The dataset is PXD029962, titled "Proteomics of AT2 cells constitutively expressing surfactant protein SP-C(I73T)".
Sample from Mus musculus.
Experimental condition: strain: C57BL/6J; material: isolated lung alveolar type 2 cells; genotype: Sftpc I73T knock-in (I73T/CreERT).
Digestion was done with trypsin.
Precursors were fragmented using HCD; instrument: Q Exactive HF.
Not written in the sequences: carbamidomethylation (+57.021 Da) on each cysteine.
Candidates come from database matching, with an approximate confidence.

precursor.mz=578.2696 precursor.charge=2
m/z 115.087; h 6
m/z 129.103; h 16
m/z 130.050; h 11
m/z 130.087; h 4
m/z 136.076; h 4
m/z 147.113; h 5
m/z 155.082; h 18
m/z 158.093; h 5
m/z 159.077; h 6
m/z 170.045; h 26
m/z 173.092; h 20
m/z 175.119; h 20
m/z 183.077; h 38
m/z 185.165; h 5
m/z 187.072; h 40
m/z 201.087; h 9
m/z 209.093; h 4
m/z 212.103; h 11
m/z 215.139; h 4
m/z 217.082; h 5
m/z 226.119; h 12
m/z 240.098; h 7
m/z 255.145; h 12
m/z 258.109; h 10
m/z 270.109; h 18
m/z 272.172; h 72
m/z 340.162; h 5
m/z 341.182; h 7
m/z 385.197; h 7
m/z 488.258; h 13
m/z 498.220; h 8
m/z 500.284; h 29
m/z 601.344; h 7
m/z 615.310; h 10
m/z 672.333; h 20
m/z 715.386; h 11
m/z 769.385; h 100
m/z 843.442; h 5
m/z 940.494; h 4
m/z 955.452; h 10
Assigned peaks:
ion	m/z
y1 +R	175.119
y2 +P	272.172
y4 +VE	500.284
y5 +D	615.310
y6 +G	672.333
y7 +P	769.385
y7++	385.197
y9 +GE	955.452
b2 +EA	201.087
b3 +G	258.109
y1-NH3	158.093
y2-NH3	255.145
b2-H2O	183.077
b3-H2O	240.098
a2	173.092
int(PG)	155.082
int(GE-CO)	159.077
int(GE)	187.072
int(PGD)	270.109
int(PGDVE)	498.220
Suggested sequence: EAGEPGDVEPR, probability 0.99
Modified residues: none
Monoisotopic mass: 1154.5204 Da
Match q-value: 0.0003
Organism: Mus musculus
Measured neutral mass: 1154.525 Da
Residues whose order the peaks leave open: E1-A2, V8-E9
Probable second peptide in the scan: SEPQNLGGAAGR, charge 2, m/z 578.79; its peaks: b2 217.082, y6 488.258, y7 601.344, y8 715.386, y9 843.442, y10 940.494